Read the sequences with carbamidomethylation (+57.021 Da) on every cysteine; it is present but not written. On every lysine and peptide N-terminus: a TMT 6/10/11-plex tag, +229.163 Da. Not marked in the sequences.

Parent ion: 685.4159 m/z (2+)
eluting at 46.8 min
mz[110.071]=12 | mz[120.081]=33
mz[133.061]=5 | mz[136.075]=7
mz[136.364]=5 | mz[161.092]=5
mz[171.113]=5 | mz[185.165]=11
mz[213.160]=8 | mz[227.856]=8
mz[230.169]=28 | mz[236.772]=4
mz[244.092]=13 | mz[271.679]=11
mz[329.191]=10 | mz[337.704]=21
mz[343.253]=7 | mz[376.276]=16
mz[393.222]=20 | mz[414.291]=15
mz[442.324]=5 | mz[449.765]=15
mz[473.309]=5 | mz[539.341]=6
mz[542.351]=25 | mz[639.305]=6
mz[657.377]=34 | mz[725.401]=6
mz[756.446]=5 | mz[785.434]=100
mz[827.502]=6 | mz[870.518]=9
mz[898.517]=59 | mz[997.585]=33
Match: ALQDQLVLVAA
ID confidence: almost certain, 98%
Molecular formula: C59[13C]4H109N14[15N]O18 | Calculated mass: 1368.8180 Da | Bond coverage: 7 of 10 | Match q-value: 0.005 | Protein match: Angiotensinogen (AGT, P01019) | Measured neutral mass: 1368.817 Da | Cleavage: one end was not made by the enzyme | Residues whose order the peaks leave open: A1-L2, L8-V9
Marked peaks: [(161.092, "y2"), (171.113, "internal-VA"), (185.165, "internal-LV-CO"), (213.160, "internal-LV"), (230.169, "tag ion"), (244.092, "internal-QD"), (414.291, "b2"), (542.351, "b3"), (657.377, "b4"), (785.434, "b5"), (870.518, "a6"), (898.517, "b6"), (997.585, "b7")]

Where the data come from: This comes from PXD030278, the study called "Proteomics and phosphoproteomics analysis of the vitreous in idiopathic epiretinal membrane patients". Organism of origin: Homo sapiens. The protease here was trypsin. The instrument was Orbitrap Exploris 480, and the fragmentation method was HCD.